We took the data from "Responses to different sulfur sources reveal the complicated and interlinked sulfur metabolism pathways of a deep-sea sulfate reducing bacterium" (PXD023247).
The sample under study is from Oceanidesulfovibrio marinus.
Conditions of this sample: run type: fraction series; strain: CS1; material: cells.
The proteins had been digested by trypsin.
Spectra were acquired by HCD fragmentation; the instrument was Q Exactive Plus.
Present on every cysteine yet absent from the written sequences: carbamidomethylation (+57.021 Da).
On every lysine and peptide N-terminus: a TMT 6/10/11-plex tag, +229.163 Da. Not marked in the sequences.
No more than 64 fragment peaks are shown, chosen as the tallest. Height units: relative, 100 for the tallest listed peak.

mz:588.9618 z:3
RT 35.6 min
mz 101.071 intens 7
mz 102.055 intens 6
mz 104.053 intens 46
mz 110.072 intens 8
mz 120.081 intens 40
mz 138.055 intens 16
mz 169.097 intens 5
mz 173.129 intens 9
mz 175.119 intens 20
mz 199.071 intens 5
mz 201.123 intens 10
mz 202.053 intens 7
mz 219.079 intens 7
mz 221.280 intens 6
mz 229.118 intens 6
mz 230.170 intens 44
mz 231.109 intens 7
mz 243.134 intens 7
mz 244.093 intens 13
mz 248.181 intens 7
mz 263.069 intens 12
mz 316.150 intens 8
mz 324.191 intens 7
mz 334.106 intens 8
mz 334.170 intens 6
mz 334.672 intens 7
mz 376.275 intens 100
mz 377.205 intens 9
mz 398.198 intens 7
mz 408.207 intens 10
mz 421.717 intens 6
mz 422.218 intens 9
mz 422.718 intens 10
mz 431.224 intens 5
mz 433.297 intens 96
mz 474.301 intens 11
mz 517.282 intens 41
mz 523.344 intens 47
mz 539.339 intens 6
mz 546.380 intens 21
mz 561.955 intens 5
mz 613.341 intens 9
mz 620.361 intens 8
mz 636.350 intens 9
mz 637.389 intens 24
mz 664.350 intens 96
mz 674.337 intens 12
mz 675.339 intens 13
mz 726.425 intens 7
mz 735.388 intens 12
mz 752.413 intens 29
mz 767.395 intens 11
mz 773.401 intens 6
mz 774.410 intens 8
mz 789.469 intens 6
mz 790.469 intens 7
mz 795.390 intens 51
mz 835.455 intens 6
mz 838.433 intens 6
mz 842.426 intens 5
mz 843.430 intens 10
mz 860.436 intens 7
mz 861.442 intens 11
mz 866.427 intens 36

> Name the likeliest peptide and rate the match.
1. GTEFMAM[+15.9949]DNFK, confident, 99%

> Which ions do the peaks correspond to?
* 102.055 = immonium E
* 104.053 = immonium M
* 120.081 = immonium F
* 219.079 = int(AM[+15.9949])
* 230.170 = intact tag
* 263.069 = int(M[+15.9949]D)
* 334.106 = int(AM[+15.9949]D)
* 376.275 = y1+
* 517.282 = b3+
* 523.344 = y2+
* 620.361 = y3-NH3+
* 636.350 = a4+
* 637.389 = y3+
* 664.350 = b4+
* 735.388 = y4-NH3+
* 752.413 = y4+
* 767.395 = a5+
* 795.390 = b5+
* 835.455 = y5-CH4SO+
* 838.433 = a6+
* 866.427 = b6+

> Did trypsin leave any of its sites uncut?
No site was missed.